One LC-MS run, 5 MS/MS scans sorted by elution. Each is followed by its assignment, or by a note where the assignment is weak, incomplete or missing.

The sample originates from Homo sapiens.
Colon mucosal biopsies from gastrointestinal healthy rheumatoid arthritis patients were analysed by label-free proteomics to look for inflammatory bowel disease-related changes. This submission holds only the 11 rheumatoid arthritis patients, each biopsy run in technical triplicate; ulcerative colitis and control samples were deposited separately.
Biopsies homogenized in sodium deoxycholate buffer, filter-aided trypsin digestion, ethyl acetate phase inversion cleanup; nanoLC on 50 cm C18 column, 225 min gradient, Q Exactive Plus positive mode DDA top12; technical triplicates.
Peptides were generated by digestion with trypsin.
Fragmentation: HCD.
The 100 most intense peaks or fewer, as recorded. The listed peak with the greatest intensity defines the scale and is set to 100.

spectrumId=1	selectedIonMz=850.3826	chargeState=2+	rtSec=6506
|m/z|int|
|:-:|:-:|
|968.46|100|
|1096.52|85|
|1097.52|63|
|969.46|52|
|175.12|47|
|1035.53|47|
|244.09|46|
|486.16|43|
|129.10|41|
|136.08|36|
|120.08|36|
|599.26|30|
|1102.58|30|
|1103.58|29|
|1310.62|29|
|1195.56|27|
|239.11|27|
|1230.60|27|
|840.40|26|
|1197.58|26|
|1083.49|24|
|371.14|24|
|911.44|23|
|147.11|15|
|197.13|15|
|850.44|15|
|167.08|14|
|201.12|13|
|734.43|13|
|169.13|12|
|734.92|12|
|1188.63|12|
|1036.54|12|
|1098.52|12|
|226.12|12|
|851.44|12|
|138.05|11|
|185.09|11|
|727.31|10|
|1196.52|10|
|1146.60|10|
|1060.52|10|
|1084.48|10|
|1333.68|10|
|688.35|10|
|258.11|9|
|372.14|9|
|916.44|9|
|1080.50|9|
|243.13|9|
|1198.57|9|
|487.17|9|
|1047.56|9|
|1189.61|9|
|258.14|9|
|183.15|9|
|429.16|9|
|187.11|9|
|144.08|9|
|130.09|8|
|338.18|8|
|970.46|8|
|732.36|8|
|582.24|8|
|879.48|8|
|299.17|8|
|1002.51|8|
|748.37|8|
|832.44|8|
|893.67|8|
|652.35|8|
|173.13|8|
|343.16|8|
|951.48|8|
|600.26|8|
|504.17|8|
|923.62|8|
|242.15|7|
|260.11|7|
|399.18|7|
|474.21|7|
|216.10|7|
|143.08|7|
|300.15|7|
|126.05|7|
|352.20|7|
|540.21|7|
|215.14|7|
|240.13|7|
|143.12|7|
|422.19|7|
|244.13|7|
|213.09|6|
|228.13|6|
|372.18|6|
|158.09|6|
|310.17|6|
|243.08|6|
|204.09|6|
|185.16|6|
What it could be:
* EMQDVQGALQC[+57.0215]YTR picked at isotope +1: 90%
Peak labels: y1 (175.12), y4 (599.26), y5 (727.31), y6 (840.40), y7 (911.44), y8 (968.46), y9 (1096.52), y10 (1195.56), y11 (1310.62), b4 (504.17), y1-NH3 (158.09), y3-NH3 (422.19), y4-NH3 (582.24), b2-H2O (243.08), b3-H2O (371.14), b4-H2O (486.16), b10-NH3 (1083.49), internal GAL (242.15), internal QDV (343.16), Y immonium (136.08), b3-H2O iso1 (372.14), b4-H2O iso1 (487.17), y4 iso1 (600.26), y8 iso1 (969.46), y8 iso2 (970.46), y9 iso1 (1097.52), y9 iso2 (1098.52)

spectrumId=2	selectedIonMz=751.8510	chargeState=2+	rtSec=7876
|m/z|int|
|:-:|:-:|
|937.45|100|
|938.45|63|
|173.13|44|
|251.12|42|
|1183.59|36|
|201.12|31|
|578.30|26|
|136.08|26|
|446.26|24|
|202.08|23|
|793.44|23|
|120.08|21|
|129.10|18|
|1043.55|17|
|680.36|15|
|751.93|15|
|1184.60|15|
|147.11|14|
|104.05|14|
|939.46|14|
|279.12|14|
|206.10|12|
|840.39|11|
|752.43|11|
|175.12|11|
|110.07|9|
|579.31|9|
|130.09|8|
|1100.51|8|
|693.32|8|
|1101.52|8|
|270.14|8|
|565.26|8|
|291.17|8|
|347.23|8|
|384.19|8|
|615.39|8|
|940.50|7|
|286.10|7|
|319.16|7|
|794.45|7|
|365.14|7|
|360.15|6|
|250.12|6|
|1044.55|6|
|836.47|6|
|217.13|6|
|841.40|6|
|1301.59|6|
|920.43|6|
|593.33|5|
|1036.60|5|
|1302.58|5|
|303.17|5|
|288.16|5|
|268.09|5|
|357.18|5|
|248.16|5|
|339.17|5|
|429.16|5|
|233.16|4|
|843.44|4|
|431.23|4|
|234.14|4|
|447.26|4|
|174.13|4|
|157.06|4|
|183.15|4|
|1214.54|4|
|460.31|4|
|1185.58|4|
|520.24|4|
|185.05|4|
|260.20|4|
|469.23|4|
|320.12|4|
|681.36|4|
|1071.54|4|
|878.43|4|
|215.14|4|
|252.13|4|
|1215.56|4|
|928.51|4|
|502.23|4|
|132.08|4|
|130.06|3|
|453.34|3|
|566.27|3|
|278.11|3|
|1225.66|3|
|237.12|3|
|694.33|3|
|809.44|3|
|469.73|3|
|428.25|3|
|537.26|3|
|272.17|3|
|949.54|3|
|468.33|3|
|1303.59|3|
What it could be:
* SLSNYPFDFQGAR picked at isotope +1: 90%
Peak labels: y1 (175.12), y3 (303.17), y4 (431.23), y5 (578.30), y6 (693.32), y7 (840.39), y8 (937.45), y8^2+ (469.23), y9 (1100.51), y10 (1214.54), y11 (1301.59), b2 (201.12), b3 (288.16), b5 (565.26), y8-NH3 (920.43), b3-H2O (270.14), b4-H2O (384.19), a2 (173.13), a5 (537.26), internal PFD (360.15), internal SNY (365.14), F immonium (120.08), Y immonium (136.08), a2 iso1 (174.13), y8^2+ iso1 (469.73), b5 iso1 (566.27), y5 iso1 (579.31), y6 iso1 (694.33), y8 iso1 (938.45), y8 iso2 (939.46), y9 iso1 (1101.52), y11 iso1 (1302.58), y11 iso2 (1303.59)

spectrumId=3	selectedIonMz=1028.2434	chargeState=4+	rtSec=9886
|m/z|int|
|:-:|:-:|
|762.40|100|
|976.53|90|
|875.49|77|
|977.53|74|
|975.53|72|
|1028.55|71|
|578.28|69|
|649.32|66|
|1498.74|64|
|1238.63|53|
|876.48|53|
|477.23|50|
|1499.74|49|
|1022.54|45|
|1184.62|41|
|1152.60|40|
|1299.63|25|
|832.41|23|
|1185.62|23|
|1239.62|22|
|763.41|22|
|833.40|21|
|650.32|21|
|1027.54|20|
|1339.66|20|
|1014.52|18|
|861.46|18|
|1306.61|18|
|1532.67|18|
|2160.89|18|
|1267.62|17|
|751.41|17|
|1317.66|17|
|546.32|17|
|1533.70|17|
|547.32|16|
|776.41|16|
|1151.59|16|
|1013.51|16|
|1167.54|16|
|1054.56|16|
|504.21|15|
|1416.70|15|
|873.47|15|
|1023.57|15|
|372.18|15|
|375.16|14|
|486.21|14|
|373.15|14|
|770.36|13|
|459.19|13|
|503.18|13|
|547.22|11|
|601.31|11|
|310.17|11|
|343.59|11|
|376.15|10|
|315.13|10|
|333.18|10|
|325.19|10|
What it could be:
* SNTTSKPSHLVDAHTAEVN[+0.9840]C[+57.0215]LSFNPYSEFILATGSADK: 35%
* SNTTSKPSHLVDAHTAEVNC[+57.0215]LSFN[+0.9840]PYSEFILATGSADK: 35%
* SNTTSKPSHLVDAHTAEVNC[+57.0215]LSFNPYSEFILATGSADK picked at isotope +1: 20%
Peak labels for the first candidate: y3 (333.18), y5 (477.23), y6 (578.28), y7 (649.32), y8 (762.40), y9 (875.49), y10 (1022.54), y11 (1151.59), y12 (1238.63), y14 (1498.74), y21^2+ (1167.54), b11 (1152.60), b12 (1267.62), b23^3+ (833.40), b24^2+ (1306.61), internal NPY (375.16), y7 iso1 (650.32), y8 iso1 (763.41), y14 iso1 (1499.74)

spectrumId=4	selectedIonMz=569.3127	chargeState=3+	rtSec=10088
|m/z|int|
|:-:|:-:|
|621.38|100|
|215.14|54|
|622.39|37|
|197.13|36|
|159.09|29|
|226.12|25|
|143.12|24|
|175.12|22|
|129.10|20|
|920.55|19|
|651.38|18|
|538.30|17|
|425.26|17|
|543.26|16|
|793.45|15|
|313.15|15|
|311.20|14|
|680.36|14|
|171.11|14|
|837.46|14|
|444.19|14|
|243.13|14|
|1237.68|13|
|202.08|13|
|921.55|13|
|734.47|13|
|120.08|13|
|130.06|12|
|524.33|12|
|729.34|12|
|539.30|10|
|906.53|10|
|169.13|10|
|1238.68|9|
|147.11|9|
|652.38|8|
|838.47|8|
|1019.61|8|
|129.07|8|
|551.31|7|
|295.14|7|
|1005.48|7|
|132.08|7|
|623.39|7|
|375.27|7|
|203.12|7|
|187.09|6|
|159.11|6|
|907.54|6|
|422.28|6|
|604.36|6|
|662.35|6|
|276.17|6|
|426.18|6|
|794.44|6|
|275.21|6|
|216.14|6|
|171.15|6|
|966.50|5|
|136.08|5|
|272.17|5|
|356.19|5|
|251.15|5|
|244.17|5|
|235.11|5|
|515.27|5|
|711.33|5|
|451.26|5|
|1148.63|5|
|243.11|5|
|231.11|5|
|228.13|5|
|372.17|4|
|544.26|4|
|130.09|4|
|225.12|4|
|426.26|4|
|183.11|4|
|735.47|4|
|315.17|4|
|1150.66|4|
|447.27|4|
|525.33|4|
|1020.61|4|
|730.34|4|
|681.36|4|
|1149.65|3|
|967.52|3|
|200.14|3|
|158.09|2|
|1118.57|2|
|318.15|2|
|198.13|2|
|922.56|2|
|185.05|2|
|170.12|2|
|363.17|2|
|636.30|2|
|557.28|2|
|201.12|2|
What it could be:
* LEPQSMVWLPVLHR picked at isotope +1: 90%
Peak labels: y1 (175.12), y3 (425.26), y4 (524.33), y5 (621.38), y5^2+ (311.20), y6 (734.47), y7 (920.55), y8 (1019.61), y9 (1150.66), y10 (1237.68), b2 (243.13), y1-NH3 (158.09), y5-NH3 (604.36), b2-H2O (225.12), a2 (215.14), internal PQS (313.15), internal SMV (318.15), internal PQSM (444.19), internal PVLH (447.27), internal PQSMV (543.26), internal PQSMVW (729.34), W immonium (159.09), a2 iso1 (216.14), y3 iso1 (426.26), y4 iso1 (525.33), internal PQSMV iso1 (544.26), y5 iso1 (622.39), y5 iso2 (623.39), internal PQSMVW iso1 (730.34), y6 iso1 (735.47), y7 iso1 (921.55), y7 iso2 (922.56), y8 iso1 (1020.61), y10 iso1 (1238.68)

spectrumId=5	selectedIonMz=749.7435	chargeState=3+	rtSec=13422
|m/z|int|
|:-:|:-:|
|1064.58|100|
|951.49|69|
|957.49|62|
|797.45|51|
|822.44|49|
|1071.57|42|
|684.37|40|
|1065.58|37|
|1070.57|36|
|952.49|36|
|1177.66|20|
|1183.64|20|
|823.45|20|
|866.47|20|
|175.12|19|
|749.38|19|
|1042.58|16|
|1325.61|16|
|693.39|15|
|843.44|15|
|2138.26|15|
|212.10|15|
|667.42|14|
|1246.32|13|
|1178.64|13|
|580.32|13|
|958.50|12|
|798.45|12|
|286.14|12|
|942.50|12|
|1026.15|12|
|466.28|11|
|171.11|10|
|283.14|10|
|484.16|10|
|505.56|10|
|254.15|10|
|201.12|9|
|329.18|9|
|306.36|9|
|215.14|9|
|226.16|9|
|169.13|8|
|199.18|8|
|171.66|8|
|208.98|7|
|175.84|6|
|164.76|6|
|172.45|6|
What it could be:
* IRDDIALC[+57.0215]LLLEELNKYR: 99%
Peak labels: y1 (175.12), y3 (466.28), y4 (580.32), y5 (693.39), y6 (822.44), y7 (951.49), y8 (1064.58), y9 (1177.66), b6 (684.37), b7 (797.45), b8 (957.49), b9 (1070.57), b10 (1183.64), b7 iso1 (798.45), y6 iso1 (823.45), y8 iso1 (1065.58), b9 iso1 (1071.57)